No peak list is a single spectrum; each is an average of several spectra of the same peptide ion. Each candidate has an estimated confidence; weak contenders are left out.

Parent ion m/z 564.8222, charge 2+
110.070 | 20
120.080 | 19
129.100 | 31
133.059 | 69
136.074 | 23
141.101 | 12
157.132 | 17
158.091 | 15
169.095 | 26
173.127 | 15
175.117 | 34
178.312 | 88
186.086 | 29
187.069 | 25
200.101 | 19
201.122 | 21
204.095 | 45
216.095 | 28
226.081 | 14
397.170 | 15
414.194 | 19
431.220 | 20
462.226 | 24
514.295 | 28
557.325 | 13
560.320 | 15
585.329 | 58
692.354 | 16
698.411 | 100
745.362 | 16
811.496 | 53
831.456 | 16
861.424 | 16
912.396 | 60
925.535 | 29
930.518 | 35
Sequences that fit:
  KASQVAILNAN (99%)
Mods: none
Elemental formula: C48H85N15O16
Calculated monoisotopic mass: 1127.6299 Da
Backbone bonds with an ion: 6 of 10
Organism: Escherichia coli
Order not fixed by the main ion series: K1-V5
Annotation:
110.070 | 20 [?]
120.080 | 19 [?]
129.100 | 31 [?]
133.059 | 69 [y1]
136.074 | 23 [?]
141.101 | 12 [?]
157.132 | 17 [?]
158.091 | 15 [?]
169.095 | 26 [?]
173.127 | 15 [?]
175.117 | 34 [?]
178.312 | 88 [?]
186.086 | 29 [y2-H2O]
187.069 | 25 [y2-NH3]
200.101 | 19 [?]
201.122 | 21 [?]
204.095 | 45 [y2]
216.095 | 28 [int(SQ)]
226.081 | 14 [?]
397.170 | 15 [?]
414.194 | 19 [y4-NH3]
431.220 | 20 [y4]
462.226 | 24 [?]
514.295 | 28 [b5]
557.325 | 13 [a6]
560.320 | 15 [?]
585.329 | 58 [b6]
692.354 | 16 [?]
698.411 | 100 [b7]
745.362 | 16 [?]
811.496 | 53 [b8]
831.456 | 16 [?]
861.424 | 16 [?]
912.396 | 60 [?]
925.535 | 29 [b9]
930.518 | 35 [?]

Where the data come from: Sample from Escherichia coli. Acquired with HCD fragmentation.